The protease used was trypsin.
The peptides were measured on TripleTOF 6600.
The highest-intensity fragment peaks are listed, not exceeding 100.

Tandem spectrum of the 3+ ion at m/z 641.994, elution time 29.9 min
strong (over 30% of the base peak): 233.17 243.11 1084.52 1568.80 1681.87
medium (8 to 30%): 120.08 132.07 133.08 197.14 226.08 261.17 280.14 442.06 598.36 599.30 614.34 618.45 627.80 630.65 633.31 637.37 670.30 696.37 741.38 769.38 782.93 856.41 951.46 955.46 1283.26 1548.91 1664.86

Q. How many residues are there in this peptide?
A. Peptide length = 17 residues.

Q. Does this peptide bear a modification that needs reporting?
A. No, none to report.

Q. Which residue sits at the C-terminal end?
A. Arginine [R].

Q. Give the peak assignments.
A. 243.11 b2, 599.30 y10²⁺, 627.80 y11²⁺, 670.30 y5, 741.38 y13²⁺, 769.38 y6, 856.41 y7, 955.46 y8, 1084.52 y9, 1568.80 y14, 1664.86 y15-NH3, 1681.87 y15

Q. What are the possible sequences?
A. NQLSNIGIEVSVWDHGR [0.99]

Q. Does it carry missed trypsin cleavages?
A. Missed sites: 0.

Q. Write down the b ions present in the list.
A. b2.